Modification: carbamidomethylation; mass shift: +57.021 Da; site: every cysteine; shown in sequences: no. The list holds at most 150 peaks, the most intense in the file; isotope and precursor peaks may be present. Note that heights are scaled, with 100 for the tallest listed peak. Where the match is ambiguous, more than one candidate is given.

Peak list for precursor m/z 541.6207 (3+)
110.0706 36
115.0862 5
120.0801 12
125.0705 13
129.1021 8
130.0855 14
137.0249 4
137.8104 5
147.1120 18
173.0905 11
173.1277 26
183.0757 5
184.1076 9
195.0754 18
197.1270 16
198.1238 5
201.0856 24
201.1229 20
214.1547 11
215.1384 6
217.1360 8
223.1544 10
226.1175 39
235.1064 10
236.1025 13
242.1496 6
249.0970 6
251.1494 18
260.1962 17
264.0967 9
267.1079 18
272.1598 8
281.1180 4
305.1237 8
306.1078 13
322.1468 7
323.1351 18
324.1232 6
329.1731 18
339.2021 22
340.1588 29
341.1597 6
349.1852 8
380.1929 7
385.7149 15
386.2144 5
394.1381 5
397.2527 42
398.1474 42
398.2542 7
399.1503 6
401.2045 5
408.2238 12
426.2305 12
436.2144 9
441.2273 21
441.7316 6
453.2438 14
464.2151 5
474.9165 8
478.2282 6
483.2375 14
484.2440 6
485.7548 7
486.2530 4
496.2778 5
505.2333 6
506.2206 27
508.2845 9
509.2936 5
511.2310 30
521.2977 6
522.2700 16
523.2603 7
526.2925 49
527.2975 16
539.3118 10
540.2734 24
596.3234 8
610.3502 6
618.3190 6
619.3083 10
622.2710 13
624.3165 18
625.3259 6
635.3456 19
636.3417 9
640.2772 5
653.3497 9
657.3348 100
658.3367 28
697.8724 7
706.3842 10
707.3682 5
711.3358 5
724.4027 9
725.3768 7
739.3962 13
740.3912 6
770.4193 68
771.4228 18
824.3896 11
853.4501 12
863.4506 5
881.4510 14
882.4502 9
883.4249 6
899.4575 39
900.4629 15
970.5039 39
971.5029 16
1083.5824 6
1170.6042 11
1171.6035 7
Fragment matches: 147.1120 y_1, 260.1962 y_2, 397.2527 y_3, 526.2925 y_4, 657.3348 y_5, 329.1731 y_5²⁺, 770.4193 y_6, 385.7149 y_6²⁺, 899.4575 y_7, 970.5039 y_8, 485.7548 y_8²⁺, 1083.5824 y_9, 1170.6042 y_10, 706.3842 y_12²⁺, 340.1588 b_3, 453.2438 b_4, 653.3497 b_6, 724.4027 b_7, 853.4501 b_8, 129.1021 y_1-H2O, 130.0855 y_1-NH3, 508.2845 y_4-H2O, 881.4510 y_7-H2O, 441.2273 y_7-H2O²⁺, 697.8724 y_12-NH3²⁺, 195.0754 b_2-NH3, 322.1468 b_3-H2O, 323.1351 b_3-NH3, 436.2144 b_4-NH3, 522.2700 b_5-H2O, 523.2603 b_5-NH3, 635.3456 b_6-H2O, 707.3682 b_7-NH3, 184.1076 a_2, 173.0905 int AE-CO, 173.1277 int IS-CO, 183.0757 int AE-H2O, 198.1238 int PQ-CO, 201.0856 int AE, 201.1229 int IS, 214.1547 int QI-CO, 223.1544 int HI-CO, 226.1175 int PQ, 242.1496 int QI, 249.0970 int EH-H2O, 251.1494 int HI, 267.1079 int EH, 272.1598 int SLA, 339.2021 int PQI, 380.1929 int EHI, 398.1474 int MEH, 401.2045 int SLAE, 426.2305 int PQIS, 511.2310 int LMEH, 610.3502 int PQISLA, 110.0706 imm H, 341.1597 b_3 M+1, 386.2144 y_6²⁺ M+1, 398.2542 y_3 M+1, 399.1503 int MEH M+1, 441.7316 y_7-H2O²⁺ M+1, 486.2530 y_8²⁺ M+1, 527.2975 y_4 M+1, 658.3367 y_5 M+1, 771.4228 y_6 M+1, 882.4502 y_7-H2O M+1, 900.4629 y_7 M+1, 971.5029 y_8 M+1, 1171.6035 y_10 M+1
Interpretation: NPQISLAELMEHIK (firm)
PTMs: none; Chemical formula: C71H119N19O22S; Calculated monoisotopic mass: 1621.8498 Da; Precursor mass error: -5.9 ppm; Share of listed intensity explained: 75%; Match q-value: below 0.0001; Observed mass: 1621.840 Da; Order not shown by the fragments: N1-P2

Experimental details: For digestion, trypsin was used. Instrument used: Orbitrap Exploris 480. Fragmentation used: HCD.